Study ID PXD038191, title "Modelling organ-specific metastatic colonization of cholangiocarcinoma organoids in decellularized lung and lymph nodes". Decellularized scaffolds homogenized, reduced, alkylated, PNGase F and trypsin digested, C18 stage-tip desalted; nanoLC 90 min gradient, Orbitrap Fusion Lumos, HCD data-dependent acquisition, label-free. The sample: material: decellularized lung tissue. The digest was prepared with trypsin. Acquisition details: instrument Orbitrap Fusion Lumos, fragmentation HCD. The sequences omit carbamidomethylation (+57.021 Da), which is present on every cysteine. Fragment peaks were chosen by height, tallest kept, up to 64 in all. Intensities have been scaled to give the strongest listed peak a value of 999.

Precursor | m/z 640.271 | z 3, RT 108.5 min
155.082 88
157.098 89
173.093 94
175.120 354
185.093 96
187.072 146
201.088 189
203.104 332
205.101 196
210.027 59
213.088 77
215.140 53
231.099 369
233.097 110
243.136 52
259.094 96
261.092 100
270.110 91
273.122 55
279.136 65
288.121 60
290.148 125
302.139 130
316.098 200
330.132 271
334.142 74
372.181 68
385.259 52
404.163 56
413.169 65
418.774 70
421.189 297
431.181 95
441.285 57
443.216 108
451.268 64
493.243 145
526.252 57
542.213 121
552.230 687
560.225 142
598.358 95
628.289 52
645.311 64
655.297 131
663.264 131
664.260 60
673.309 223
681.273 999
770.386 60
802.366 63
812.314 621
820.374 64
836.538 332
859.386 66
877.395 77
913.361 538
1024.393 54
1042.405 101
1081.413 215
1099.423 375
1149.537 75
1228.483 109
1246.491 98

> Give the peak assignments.
175.12 y1 +R | 290.15 y2 +D | 421.19 y3 +M | 552.23 y4 +M | 681.27 y5 +E | 812.31 y6 +M | 913.36 y7 +T | 1042.41 y8 +E | 1099.42 y9 +G | 1246.49 y10 +F | 231.10 b2 +TE | 302.14 b3 +A | 431.18 b4 +E | 560.23 b5 +E | 673.31 b6 +L | 820.37 b7 +F | 877.40 b8 +G | 273.12 y2-17 | 404.16 y3-17 | 663.26 y5-18 | 1024.39 y8-18 | 1081.41 y9-18 | 1228.48 y10-18 | 213.09 b2-18 | 413.17 b4-18 | 542.21 b5-18 | 655.30 b6-18 | 802.37 b7-18 | 859.39 b8-18 | 203.10 a2 | 645.31 a6 | 173.09 int EA-28 | 187.07 int GE | 201.09 int EA | 205.10 int TM-28 | 215.14 int EL-28 | 233.10 int TM | 243.14 int EL | 259.09 int EE | 261.09 int ME | 270.11 int GET-18 | 288.12 int GET | 330.13 int EAE | 334.14 int FGE | 372.18 int EEL | 443.22 int AEEL

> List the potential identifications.
TEAEELFGETMEMMDR (99%)